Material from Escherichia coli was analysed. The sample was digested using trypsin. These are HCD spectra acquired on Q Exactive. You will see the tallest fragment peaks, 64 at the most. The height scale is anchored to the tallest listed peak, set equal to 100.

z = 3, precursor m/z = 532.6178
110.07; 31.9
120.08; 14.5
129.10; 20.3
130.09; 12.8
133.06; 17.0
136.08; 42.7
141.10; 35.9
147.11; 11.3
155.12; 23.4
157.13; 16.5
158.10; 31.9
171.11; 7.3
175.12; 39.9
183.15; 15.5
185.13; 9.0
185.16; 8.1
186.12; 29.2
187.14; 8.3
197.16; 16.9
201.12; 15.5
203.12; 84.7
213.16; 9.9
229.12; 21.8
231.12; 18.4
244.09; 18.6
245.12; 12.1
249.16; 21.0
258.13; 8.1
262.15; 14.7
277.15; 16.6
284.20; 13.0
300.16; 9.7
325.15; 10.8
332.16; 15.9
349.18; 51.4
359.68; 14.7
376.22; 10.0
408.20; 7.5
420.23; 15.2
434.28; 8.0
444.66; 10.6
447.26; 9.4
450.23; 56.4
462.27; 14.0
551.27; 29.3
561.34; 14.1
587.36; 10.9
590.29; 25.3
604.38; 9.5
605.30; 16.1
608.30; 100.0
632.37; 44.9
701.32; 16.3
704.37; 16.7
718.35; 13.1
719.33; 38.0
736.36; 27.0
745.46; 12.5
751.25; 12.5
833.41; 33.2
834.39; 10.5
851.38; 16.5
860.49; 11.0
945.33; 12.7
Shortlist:
1. [Carbamidomethyl]-KYIVALDQGTTSSR, likely, 80%
2. K[Carbamidomethyl]YIVALDQGTTSSR, long shot, 5%
Organism: Escherichia coli | Neutral mass: 1594.832 Da
Peaks accounted for, taking the likeliest candidate: 136.08 imm. Y, 157.13 internal-AL-CO, 171.11 internal-VA, 175.12 y1, 185.13 internal-AL, 185.16 internal-IV-CO, 186.12 b1, 201.12 internal-LD-CO, 213.16 internal-IV, 229.12 internal-LD, 244.09 internal-DQ, 245.12 y2-NH3, 249.16 internal-YI-CO, 262.15 y2, 277.15 internal-YI, 284.20 internal-IVA, 300.16 internal-ALD, 332.16 b2-NH3, 349.18 b2, 359.68 y7-H2O++, 376.22 internal-YIV, 434.28 a3, 447.26 internal-YIVA, 450.23 y4, 462.27 b3, 551.27 y5, 561.34 b4, 590.29 y6-H2O, 604.38 a5, 608.30 y6, 632.37 b5, 718.35 y7-H2O, 719.33 y7-NH3, 736.36 y7, 745.46 b6, 851.38 y8, 860.49 b7